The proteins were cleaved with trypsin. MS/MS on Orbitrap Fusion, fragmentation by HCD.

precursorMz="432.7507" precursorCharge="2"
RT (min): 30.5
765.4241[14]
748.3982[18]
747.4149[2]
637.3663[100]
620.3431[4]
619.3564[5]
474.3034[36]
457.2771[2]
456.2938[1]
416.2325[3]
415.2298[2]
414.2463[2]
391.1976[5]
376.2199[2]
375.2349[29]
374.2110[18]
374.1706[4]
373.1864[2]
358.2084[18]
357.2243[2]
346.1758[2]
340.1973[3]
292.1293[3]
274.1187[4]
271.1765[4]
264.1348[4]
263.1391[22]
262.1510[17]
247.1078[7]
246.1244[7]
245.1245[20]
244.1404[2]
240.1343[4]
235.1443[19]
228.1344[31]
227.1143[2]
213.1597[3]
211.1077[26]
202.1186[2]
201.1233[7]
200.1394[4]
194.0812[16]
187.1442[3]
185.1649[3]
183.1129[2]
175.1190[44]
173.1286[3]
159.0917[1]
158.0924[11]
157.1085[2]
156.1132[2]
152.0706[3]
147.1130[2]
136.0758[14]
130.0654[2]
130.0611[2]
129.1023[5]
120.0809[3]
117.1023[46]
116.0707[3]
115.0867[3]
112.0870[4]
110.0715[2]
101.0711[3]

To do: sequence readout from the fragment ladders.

The 2+ precursor ion, m/z 432.7507, has neutral mass 863.487 Da.

y series read C-terminus first; origin at water plus a proton (19.018):
y1 175.1190: +156.1012 = R
y2 262.1510: +87.0320 = S
y3 375.2349: +113.0839 = L/I
y4 474.3034: +99.0685 = V
y5 637.3663: +163.0629 = Y
y6 765.4241: +128.0578 = Q
MH+ - last y ion: 99.07 = V

Starting from a proton (1.007), the b series reads from the N-terminus:
b2 228.1344: +227.1271 = perhaps A + R, or L/I + N, or Q + V (order unknown)
b3 391.1976: +163.0632 = Y

The matched sequence, VQYVLSR, has a theoretical mass of 863.487 Da. Note that the steps do not separate L from I.

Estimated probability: 0.99
Ions assigned: imm Q 101.0711; imm R-NH3 112.0870; imm Y 136.0758; y1-H2O 157.1085; y1-NH3 158.0924; internal LS-CO 173.1286; y1 175.1190; internal LS-H2O 183.1129; internal VL-CO 185.1649; a2 200.1394; internal LS 201.1233; b2-NH3 211.1077; internal VL 213.1597; b2 228.1344; internal YV-CO 235.1443; y2-H2O 244.1404; y2-NH3 245.1245; y2 262.1510; internal YV 263.1391; internal QY-CO 264.1348; internal QY 292.1293; y3-H2O 357.2243; y3-NH3 358.2084; b3-H2O 373.1864; b3-NH3 374.1706; y6-H2O 2+ 374.2110; y3 375.2349; internal YVL 376.2199; b3 391.1976; y4-H2O 456.2938; y4-NH3 457.2771; y4 474.3034; y5-H2O 619.3564; y5-NH3 620.3431; y5 637.3663; y6-H2O 747.4149; y6-NH3 748.3982; y6 765.4241